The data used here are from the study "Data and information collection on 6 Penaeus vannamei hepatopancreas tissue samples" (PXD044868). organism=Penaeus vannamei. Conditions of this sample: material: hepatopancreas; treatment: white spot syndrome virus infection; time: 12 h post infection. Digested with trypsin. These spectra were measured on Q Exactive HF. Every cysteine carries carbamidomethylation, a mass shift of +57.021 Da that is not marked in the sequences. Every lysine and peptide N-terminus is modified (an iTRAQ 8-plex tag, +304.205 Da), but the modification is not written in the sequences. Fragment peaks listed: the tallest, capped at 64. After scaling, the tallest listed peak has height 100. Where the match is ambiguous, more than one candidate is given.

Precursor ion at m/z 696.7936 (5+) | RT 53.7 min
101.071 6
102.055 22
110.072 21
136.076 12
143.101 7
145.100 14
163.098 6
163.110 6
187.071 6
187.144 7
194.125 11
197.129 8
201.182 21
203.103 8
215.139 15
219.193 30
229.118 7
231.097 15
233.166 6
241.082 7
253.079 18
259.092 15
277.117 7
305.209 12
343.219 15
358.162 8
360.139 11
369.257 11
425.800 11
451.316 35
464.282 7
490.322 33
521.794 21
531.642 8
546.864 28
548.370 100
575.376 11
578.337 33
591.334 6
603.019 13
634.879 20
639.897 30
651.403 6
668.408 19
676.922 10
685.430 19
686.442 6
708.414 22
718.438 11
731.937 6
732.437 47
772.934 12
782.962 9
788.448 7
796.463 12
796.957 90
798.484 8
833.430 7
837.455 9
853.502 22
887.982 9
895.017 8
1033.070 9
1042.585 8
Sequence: KLEIGEGQELTEEFLLDEIHPK
Confidence in the match: 0.99
Next best: none found
PTMs: only the fixed ones; Molecular formula: C136[13C]21H255N36[15N]3O48; Precursor error: -0.3 ppm; Intensity explained: 76%; Protein: Twinfilin (C7M84_013451, A0A3R7M6G1); Taxon: Penaeus vannamei
Peak assignments:
451.316 y1+ +K
548.370 y2+ +P
685.430 y3+ +H
343.219 y3++
464.282 y5++ +EI
1042.585 y6+ +D
521.794 y6++
578.337 y7++ +L
634.879 y8++ +L
708.414 y9++ +F
772.934 y10++ +E
837.455 y11++ +E
887.982 y12++ +T
369.257 b1++ +K
425.800 b2++ +L
490.322 b3++ +E
546.864 b4++ +I
575.376 b5++ +G
639.897 b6++ +E
668.408 b7++ +G
732.437 b8++ +Q
796.957 b9++ +E
853.502 b10++ +L
1033.070 b13++ +TEE
788.448 b9-NH3++
895.017 b11-H2O++
187.071 internal GE
187.144 internal LT-CO
197.129 internal LT-H2O
203.103 internal TE-CO
215.139 internal LT
229.118 internal LD
231.097 internal TE
241.082 internal EE-H2O
259.092 internal EE
277.117 internal EF
358.162 internal LDE
360.139 internal TEE
101.071 imm. Q
102.055 imm. E
110.072 imm. H